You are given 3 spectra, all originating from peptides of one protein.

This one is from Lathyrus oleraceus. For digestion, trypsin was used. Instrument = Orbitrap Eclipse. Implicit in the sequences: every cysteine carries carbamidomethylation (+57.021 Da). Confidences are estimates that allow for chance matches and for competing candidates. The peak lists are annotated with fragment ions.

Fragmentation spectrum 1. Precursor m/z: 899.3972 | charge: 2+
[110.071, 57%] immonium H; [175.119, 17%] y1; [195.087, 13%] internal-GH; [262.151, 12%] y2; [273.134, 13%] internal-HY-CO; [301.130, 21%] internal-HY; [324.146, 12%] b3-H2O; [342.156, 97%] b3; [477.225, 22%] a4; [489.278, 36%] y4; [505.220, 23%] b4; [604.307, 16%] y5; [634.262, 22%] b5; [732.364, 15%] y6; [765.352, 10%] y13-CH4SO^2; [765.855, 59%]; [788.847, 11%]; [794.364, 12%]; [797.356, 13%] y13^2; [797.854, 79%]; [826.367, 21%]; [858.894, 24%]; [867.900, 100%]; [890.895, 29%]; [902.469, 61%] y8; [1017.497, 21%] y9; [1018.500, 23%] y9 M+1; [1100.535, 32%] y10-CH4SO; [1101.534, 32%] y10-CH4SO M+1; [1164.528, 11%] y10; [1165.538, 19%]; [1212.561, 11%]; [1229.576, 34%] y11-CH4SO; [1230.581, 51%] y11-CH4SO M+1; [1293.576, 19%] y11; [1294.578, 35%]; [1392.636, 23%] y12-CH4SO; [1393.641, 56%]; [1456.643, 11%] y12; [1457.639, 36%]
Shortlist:
1. FGHYEM[+15.9949]DGLQDNLSR (0.99)

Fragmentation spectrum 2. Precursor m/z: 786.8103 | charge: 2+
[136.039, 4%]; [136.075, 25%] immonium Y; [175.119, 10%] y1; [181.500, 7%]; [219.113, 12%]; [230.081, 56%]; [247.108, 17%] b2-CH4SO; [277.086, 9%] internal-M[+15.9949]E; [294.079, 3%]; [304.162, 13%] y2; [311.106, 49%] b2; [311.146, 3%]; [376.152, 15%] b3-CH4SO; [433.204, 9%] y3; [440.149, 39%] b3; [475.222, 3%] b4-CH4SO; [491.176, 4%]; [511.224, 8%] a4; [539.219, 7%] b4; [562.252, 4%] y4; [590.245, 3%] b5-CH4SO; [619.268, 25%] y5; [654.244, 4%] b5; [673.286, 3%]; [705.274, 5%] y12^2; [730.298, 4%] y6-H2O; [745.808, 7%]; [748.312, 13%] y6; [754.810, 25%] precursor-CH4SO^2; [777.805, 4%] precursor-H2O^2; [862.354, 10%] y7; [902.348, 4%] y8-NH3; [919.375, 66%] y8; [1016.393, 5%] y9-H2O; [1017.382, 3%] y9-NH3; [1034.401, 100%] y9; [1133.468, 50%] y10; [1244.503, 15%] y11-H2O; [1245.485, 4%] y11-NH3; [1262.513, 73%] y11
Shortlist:
1. YM[+15.9949]EVDGNEGEEER (0.99)

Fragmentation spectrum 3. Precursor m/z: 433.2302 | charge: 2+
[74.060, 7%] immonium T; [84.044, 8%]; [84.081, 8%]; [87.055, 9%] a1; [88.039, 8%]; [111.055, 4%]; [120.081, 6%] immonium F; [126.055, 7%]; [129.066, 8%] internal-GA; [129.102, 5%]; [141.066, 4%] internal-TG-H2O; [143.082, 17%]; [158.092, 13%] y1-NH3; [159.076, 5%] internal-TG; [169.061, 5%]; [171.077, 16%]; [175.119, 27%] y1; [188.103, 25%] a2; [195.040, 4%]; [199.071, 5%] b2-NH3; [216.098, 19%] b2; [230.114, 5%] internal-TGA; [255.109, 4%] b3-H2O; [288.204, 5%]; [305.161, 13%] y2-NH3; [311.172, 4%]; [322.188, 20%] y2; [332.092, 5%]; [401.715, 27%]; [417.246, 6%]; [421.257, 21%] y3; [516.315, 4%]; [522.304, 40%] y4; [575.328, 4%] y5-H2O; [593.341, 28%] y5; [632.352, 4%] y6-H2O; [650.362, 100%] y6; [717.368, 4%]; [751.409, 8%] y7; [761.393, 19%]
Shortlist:
1. NTGATVFR (0.99)

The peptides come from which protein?
Beta-glucosidase-like sfr2 (KIW84_040807, A0A9D4X830, Pisum sativum).

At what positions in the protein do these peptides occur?
YMEVDGNEGEEER (143-155), NTGATVFR (187-194), FGHYEMDGLQDNLSR (589-603).

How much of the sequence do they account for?
A total of 36 of 630 residues (6%).